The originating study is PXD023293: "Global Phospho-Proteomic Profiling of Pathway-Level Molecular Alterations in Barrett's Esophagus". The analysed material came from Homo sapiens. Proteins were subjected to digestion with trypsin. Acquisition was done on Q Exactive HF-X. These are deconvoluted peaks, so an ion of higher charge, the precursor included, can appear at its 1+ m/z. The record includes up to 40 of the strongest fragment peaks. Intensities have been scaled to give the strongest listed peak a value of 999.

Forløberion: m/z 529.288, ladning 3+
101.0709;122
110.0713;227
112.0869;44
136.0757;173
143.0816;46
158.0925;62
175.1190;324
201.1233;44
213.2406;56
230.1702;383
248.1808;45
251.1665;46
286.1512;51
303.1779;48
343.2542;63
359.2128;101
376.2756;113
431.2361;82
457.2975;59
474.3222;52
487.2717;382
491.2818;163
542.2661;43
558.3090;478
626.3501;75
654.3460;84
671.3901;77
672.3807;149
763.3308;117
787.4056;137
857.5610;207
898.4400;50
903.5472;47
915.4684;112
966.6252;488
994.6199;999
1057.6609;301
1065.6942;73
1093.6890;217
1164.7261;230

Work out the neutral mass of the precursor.
1584.842 Da, the result of (m/z minus 1.00728) times 3.

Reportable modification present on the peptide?
Modified: yes (a TMT 6/10/11-plex tag on the N-terminus).

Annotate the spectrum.
b3 558.31; tag ion 230.17; b2 487.27; y1 175.12; y5 672.38; y6 787.41; imm Q 101.07; y7 915.47; b1 359.21; y3 431.24; b4 671.39; y1-NH3 158.09; y2-NH3 286.15; y7-NH3 898.44; y2 303.18; imm R-NH3 112.09; y4-NH3 542.27

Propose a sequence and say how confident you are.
{"[TMT6plex]-EQALQDLQQQR": 0.99}

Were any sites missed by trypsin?
The peptide contains none.